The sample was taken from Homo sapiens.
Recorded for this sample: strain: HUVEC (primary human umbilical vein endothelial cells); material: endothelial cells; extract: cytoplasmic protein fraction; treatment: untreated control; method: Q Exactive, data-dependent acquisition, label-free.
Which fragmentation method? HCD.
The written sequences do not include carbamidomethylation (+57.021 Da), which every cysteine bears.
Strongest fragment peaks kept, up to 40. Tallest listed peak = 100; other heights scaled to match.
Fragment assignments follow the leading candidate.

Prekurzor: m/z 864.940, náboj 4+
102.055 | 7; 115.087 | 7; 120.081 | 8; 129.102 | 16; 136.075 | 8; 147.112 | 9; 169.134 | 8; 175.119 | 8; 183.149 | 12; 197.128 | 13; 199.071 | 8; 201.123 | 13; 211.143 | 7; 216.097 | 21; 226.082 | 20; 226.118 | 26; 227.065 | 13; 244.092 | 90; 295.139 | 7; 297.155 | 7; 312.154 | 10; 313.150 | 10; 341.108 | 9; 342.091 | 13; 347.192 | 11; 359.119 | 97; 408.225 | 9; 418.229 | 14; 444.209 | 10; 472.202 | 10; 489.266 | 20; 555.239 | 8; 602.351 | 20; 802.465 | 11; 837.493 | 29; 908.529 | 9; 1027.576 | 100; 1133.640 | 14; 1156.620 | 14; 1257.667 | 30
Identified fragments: 1027.576 [y10] | 359.119 [int NED] | 1257.667 [y12] | 602.351 [y6] | 489.266 [y5] | 129.102 [y1-H2O] | 1156.620 [y11] | 418.229 [y4] | 802.465 [y8] | 347.192 [y3] | 472.202 [int NEDI] | 312.154 [b3-NH3] | 313.150 [int PQS] | 341.108 [int NED-H2O] | 147.112 [y1] | 102.055 [Imm-E] | 295.139 [int PQS-H2O]
Call: [+42.0106]-KASRELWMRVWSRNEDITEPQSILAAAEK (very likely)
PTMs: acetylation on the N-terminus
Elemental formula: C151H242N44O47S
Monoisotopic mass: 3455.7620 Da
Backbone bonds with an ion: 9 of 28